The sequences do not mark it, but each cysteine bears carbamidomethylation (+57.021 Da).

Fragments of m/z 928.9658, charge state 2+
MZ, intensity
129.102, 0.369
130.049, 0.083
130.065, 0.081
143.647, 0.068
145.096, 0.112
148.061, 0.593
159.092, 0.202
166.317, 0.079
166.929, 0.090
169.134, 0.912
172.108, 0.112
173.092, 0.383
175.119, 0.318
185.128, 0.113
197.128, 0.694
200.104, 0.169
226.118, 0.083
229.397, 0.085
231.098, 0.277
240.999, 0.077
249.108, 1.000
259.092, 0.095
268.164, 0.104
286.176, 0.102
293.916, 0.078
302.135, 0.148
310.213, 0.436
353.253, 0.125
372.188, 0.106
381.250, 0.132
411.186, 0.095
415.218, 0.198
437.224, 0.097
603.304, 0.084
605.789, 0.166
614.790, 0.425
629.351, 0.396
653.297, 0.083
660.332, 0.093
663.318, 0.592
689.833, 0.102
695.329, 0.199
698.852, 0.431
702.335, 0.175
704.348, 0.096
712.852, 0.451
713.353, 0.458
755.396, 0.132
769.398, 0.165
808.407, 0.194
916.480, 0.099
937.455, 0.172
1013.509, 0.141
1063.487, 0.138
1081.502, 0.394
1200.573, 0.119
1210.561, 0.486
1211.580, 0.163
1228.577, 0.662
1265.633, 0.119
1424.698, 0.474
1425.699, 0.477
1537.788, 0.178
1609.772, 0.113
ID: DKQWHLEGSFPVLATE 99%
Formula: C85H125N21O26; Calculated monoisotopic mass: 1855.9105 Da; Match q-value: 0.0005; From protein: Beta-crystallin B1 (CRYBB1, P53674); Species: Homo sapiens; Precursor neutral mass: 1855.917 Da; Order not fixed by the main ion series: D1-Q3, W4-H5, G8-S9
Assigned peaks: {"148.061": "y1+ +E", "249.108": "y2+ +T", "629.351": "y6+", "372.188": "b3+ +DKQ", "695.329": "b5+ +WH", "808.407": "b6+ +L", "937.455": "b7+ +E", "1081.502": "b9+ +GS", "1228.577": "b10+ +F", "614.790": "b10++", "663.318": "b11++ +P", "1424.698": "b12+ +V", "712.852": "b12++", "1537.788": "b13+ +L", "769.398": "b13++", "130.049": "y1-H2O+", "231.098": "y2-H2O+", "302.135": "y3-H2O+", "415.218": "y4-H2O+", "226.118": "b2-H2O+", "1063.487": "b9-H2O+", "1210.561": "b10-H2O+", "605.789": "b10-H2O++", "145.096": "AT-CO internal", "169.134": "PV-CO internal", "173.092": "AT internal", "185.128": "LA internal", "197.128": "PV internal", "268.164": "LAT-H2O internal", "286.176": "LAT internal", "310.213": "PVL internal", "381.250": "PVLA internal", "159.092": "imm W", "713.353": "b12++ 13C", "1425.699": "b12+ 13C"}

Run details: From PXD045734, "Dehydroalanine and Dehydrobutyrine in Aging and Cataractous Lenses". Material from Homo sapiens was analysed. Sample details: material: lens fiber cells; extract: urea-insoluble fraction; lens region: cortex. Protein digestion was performed with trypsin. Acquisition details: instrument Q Exactive, fragmentation HCD.